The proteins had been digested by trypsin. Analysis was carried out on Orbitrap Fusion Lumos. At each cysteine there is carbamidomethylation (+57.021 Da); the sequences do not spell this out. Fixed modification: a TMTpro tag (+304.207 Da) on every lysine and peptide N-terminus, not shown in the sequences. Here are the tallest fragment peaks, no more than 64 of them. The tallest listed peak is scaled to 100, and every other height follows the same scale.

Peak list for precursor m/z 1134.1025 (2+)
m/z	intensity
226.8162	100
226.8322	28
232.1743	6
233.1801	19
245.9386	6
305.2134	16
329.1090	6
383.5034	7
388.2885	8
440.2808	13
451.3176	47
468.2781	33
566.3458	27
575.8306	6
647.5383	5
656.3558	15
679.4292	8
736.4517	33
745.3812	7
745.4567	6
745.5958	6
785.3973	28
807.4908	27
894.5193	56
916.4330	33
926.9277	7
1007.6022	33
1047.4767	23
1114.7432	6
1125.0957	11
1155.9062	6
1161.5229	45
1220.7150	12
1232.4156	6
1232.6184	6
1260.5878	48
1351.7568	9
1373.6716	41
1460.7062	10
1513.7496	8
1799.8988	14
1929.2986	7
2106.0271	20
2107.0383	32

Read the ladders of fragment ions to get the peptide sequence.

Charge 2+ and m/z 1134.1025 put the neutral mass of the precursor at 2266.190 Da.

With water plus a proton (19.018) as the starting point, the y ladder from the C-terminus reads:
y1 451.3176: +432.2998 = K(+304.21)
y2 566.3458: +115.0282 = D
y3 679.4292: +113.0834 = L/I
y4 736.4517: +57.0225 = G
y5 807.4908: +71.0391 = A
y6 894.5193: +87.0285 = S
y7 1007.6022: +113.0829 = L/I
y9 1220.7150: +213.1128 = perhaps G + R, or N + V (order unknown)
y10 1351.7568: +131.0418 = M
From the end of the y ladder to the whole peptide (MH+): 915.44 = an unresolved gap

Start at 1.007 (a proton) and follow the b series from the N-terminus:
b1 468.2781: +467.2708 = Y with the terminal +304.21
b3 656.3558: +188.0777 = perhaps G + M, or S + T (order unknown)
b4 785.3973: +129.0415 = E
b5 916.4330: +131.0357 = M
b6 1047.4767: +131.0437 = M
b7 1161.5229: +114.0462 = N
b8 1260.5878: +99.0649 = V
b9 1373.6716: +113.0838 = L/I
b10 1460.7062: +87.0346 = S

Together the steps give Y{188.0777}EMMNVLSAGLDK, with each open stretch written as its mass. L is written for L/I.

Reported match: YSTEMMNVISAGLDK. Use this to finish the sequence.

188.0777 Da is ST, whose residues add up to 188.080.
The whole peptide comes to 2266.183 Da, against 2266.190 measured.

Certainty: 99%
Interpreted peaks: 305.2134 intact tag; 440.2808 a1+; 451.3176 y1+; 468.2781 b1+; 566.3458 y2+; 656.3558 b3+; 679.4292 y3+; 736.4517 y4+; 785.3973 b4+; 807.4908 y5+; 894.5193 y6+; 916.4330 b5+; 1007.6022 y7+; 1047.4767 b6+; 1125.0957 parent-H2O++; 1161.5229 b7+; 1220.7150 y9+; 1260.5878 b8+; 1351.7568 y10+; 1373.6716 b9+; 1460.7062 b10+